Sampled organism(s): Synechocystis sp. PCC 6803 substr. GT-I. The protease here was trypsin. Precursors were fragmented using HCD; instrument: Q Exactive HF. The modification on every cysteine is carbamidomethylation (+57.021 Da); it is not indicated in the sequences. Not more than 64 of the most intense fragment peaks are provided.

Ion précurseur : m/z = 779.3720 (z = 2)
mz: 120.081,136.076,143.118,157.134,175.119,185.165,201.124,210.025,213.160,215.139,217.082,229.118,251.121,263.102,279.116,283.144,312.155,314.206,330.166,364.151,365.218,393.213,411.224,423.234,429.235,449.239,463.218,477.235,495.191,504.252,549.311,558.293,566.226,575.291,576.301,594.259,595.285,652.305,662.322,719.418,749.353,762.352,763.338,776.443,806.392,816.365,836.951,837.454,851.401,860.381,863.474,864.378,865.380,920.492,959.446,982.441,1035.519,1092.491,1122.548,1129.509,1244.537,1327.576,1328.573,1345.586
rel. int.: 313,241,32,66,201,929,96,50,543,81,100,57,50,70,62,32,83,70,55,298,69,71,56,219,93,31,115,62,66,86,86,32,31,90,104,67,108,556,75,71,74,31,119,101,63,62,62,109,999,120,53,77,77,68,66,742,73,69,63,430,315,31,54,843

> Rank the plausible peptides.
VITDFMAQGGDFTR (prob. 0.99)

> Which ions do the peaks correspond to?
120.08 -> imm. F, 175.12 -> y1, 185.17 -> a2, 213.16 -> b2, 215.14 -> internal IT, 217.08 -> internal TD, 251.12 -> internal FM-CO, 263.10 -> internal DF, 279.12 -> internal FM, 312.16 -> internal ITD-H2O, 314.21 -> b3, 330.17 -> internal ITD, 364.15 -> internal TDF, 411.22 -> b4-H2O, 423.23 -> y3, 429.24 -> b4, 477.24 -> internal ITDF, 495.19 -> internal TDFM, 558.29 -> b5-H2O, 576.30 -> b5, 595.29 -> y5, 652.31 -> y6, 762.35 -> y7-H2O, 763.34 -> y7-NH3, 851.40 -> y8, 982.44 -> y9, 1129.51 -> y10, 1244.54 -> y11, 1327.58 -> y12-H2O, 1345.59 -> y12

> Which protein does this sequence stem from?
Peptidyl-prolyl cis-trans isomerase slr1251 (slr1251, P73789), residues 62 to 75.